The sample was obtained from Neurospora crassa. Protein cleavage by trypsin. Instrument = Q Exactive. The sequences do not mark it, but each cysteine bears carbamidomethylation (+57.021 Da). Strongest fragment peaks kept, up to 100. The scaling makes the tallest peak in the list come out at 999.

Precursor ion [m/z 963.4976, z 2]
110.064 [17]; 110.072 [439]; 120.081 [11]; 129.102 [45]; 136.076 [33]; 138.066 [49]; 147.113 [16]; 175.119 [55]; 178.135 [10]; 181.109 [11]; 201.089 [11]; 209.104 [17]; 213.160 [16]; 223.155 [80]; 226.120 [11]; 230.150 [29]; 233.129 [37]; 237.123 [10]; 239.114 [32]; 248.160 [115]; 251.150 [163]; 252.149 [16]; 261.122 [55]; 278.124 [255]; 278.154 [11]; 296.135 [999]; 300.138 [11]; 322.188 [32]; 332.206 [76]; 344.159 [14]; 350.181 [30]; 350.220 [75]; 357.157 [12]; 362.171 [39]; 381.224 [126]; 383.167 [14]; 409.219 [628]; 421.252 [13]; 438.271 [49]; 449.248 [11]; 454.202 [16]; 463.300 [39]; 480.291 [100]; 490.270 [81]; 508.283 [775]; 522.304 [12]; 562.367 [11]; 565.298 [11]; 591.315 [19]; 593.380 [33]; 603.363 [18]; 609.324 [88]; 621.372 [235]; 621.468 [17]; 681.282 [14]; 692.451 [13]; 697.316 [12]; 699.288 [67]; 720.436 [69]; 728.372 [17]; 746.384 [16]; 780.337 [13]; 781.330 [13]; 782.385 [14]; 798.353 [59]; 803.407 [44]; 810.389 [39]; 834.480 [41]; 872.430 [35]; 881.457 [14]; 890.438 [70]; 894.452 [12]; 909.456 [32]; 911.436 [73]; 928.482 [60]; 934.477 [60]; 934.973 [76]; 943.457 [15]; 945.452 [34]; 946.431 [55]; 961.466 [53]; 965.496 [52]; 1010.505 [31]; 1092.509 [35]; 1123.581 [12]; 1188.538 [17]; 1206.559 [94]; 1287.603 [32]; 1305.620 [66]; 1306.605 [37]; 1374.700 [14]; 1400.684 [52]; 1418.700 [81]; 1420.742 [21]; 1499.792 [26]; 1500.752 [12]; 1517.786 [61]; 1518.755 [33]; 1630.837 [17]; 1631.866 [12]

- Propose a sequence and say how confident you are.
  SAHLVLVNMASGHTPYTK
Assignment confidence: 99%
Lower-ranked matches: none

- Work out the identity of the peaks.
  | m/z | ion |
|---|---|
| 110.072 | imm. H |
| 129.102 | y_1-18 |
| 136.076 | imm. Y |
| 147.113 | y_1 |
| 181.109 | internal-AH-28 |
| 209.104 | internal-AH |
| 213.160 | internal-LV |
| 223.155 | internal-HL-28 |
| 230.150 | y_2-18 |
| 233.129 | internal-PY-28 |
| 239.114 | internal-HT |
| 248.160 | y_2 |
| 251.150 | internal-HL |
| 261.122 | internal-PY |
| 278.124 | b_3-18 |
| 296.135 | b_3 |
| 322.188 | internal-AHL |
| 344.159 | internal-TPY-18 |
| 350.220 | internal-HLV |
| 362.171 | internal-TPY |
| 381.224 | a_4 |
| 383.167 | internal-SGHT |
| 409.219 | b_4 |
| 421.252 | internal-AHLV |
| 463.300 | internal-HLVL |
| 480.291 | a_5 |
| 490.270 | b_5-18 |
| 508.283 | b_5 |
| 591.315 | y_5-18 |
| 593.380 | a_6 |
| 603.363 | b_6-18 |
| 609.324 | y_5 |
| 621.372 | b_6 |
| 720.436 | b_7 |
| 728.372 | y_6-18 |
| 746.384 | y_6 |
| 803.407 | y_7 |
| 834.480 | b_8 |
| 872.430 | y_8-18 |
| 890.438 | y_8 |
| 943.457 | y_9-18 |
| 961.466 | y_9 |
| 1092.509 | y_10 |
| 1123.581 | b_11 |
| 1188.538 | y_11-18 |
| 1206.559 | y_11 |
| 1287.603 | y_12-18 |
| 1305.620 | y_12 |
| 1400.684 | b_14-18 |
| 1418.700 | b_14 |
| 1499.792 | y_14-18 |
| 1500.752 | y_14-17 |
| 1517.786 | y_14 |
| 1630.837 | y_15 |

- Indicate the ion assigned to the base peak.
  m/z: 296.135 | Ion: b_3 | Description: the first 3 residues (SAH), charge 1+

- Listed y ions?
  y1, y2, y5, y6, y7, y8, y9, y10, y11, y12, y14 and y15.